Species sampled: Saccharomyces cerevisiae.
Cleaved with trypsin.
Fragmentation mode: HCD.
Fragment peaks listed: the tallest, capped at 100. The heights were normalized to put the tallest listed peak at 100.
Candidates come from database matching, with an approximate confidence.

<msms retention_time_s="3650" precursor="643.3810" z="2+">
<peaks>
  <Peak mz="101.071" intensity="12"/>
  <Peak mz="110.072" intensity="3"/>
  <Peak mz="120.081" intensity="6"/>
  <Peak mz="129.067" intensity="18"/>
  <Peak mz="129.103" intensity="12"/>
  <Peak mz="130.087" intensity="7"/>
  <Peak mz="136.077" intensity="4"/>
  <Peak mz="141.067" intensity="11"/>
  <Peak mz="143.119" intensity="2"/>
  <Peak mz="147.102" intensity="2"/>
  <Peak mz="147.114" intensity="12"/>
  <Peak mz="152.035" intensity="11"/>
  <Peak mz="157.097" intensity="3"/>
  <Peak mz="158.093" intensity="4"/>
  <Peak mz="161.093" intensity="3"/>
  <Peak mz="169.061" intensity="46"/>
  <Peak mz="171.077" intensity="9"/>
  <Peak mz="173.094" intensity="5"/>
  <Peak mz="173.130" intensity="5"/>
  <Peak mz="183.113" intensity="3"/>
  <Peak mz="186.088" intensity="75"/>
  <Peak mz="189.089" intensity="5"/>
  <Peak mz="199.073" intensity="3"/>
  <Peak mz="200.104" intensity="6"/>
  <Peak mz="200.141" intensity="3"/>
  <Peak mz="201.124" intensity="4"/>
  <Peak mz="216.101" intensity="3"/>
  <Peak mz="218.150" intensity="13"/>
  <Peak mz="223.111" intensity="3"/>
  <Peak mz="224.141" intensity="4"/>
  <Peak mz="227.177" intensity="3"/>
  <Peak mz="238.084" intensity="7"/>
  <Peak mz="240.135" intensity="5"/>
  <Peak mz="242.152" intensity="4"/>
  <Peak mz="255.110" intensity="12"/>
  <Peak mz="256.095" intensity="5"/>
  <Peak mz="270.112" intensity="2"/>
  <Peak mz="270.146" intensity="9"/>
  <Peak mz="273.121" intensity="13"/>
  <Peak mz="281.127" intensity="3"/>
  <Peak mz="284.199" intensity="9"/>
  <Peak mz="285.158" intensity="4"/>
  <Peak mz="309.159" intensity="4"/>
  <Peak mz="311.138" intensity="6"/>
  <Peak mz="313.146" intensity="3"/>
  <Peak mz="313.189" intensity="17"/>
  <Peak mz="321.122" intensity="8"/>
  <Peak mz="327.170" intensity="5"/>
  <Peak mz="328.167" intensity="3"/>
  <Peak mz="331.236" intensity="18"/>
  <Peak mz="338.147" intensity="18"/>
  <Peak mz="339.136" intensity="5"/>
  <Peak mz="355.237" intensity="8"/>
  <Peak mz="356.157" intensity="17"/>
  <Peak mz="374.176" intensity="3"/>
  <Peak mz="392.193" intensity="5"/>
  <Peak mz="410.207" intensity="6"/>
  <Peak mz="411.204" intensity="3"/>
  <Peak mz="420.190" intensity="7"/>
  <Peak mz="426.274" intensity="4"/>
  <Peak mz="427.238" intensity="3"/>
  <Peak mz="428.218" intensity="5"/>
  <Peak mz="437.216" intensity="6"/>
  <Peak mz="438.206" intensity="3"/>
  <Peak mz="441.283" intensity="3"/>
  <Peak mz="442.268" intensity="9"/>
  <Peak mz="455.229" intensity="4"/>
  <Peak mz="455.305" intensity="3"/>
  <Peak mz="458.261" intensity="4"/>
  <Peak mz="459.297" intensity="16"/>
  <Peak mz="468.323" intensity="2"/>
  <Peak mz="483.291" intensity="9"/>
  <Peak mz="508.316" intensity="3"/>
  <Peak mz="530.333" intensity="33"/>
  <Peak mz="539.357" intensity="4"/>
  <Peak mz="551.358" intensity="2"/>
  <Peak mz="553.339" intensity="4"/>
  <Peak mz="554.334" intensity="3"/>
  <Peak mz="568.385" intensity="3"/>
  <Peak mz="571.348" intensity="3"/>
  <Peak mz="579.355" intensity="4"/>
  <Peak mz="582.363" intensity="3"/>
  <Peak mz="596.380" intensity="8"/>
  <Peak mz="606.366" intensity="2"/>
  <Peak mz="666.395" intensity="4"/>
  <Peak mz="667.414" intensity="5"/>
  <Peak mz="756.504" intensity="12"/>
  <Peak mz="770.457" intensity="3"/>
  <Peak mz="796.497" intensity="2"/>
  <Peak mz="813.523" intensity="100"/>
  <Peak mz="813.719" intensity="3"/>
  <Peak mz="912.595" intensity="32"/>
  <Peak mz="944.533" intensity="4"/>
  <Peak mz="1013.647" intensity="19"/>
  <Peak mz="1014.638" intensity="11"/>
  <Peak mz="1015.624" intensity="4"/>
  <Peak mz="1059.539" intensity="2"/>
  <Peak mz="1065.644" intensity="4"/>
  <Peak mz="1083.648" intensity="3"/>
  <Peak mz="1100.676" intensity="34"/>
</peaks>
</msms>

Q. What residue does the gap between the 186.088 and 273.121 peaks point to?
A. The gap amounts to 87.033; the matching residue is serine (S) at residue mass 87.032.

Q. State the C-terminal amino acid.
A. K (lysine).

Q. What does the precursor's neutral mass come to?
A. Taking the proton mass 1.00728 off the m/z and then multiplying by 2 gives 1284.747 Da.

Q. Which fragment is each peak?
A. 101.071: Q immonium | 129.103: y1-H2O | 130.087: y1-NH3 | 147.114: y1 | 157.097: int(VG) | 158.093: a2 | 161.093: int(ST-CO) | 169.061: b2-NH3 | 171.077: int(ST-H2O) | 186.088: b2 | 189.089: int(ST) | 200.104: int(AQ) | 200.141: y2-H2O | 201.124: y2-NH3 | 216.101: int(QS) | 218.150: y2 | 227.177: int(LL) | 242.152: int(QL) | 255.110: b3-H2O | 256.095: b3-NH3 | 273.121: b3 | 284.199: int(GLL) | 313.189: int(LAQ) | 331.236: y3 | 355.237: int(GLLA) | 356.157: b4-H2O | 426.274: int(LLAQ) | 441.283: y4-H2O | 442.268: y4-NH3 | 455.229: b5-H2O | 459.297: y4 | 530.333: y5 | 756.504: y7 | 796.497: y8-NH3 | 813.523: y8 | 912.595: y9 | 1013.647: y10 | 1083.648: y11-NH3 | 1100.676: y11

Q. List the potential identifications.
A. GQSTVGLLAQLAK
ID confidence: 99%

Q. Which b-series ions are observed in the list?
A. b2 and b3.

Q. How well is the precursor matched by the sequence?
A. Taking 643.3774 as the calculated m/z, the error equals +5.7 ppm.